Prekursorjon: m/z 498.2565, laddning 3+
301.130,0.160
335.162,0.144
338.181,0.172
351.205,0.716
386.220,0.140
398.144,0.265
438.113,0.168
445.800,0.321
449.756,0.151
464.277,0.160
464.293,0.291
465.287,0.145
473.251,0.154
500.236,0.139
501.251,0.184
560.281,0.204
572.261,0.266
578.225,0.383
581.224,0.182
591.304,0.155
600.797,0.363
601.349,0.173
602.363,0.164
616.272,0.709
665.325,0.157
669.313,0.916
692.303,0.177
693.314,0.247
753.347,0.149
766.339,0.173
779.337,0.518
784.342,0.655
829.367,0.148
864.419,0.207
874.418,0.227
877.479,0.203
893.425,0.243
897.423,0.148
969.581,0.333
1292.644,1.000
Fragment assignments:
b3: 338.181
y3: 351.205
y4: 464.293
a4: 473.251
b4: 501.251
y5: 601.349
b5: 616.272
b6: 779.337
b7-H2O: 874.418
y7: 877.479
y10: 1292.644
Best hit: SLHYDYLHLGFK
Probability correct: 0.99
Mods: none
Elemental formula: C72H101N17O18
Calculated monoisotopic mass: 1491.7510 Da
Intensity explained: 38%
Bonds covered: 8 of 11
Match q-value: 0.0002

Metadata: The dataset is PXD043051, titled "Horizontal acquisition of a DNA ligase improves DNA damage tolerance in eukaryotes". Organism: Adineta vaga. Conditions of this sample: material: whole animal soluble protein extract. Proteolytic enzyme: trypsin. Data acquired on timsTOF Pro.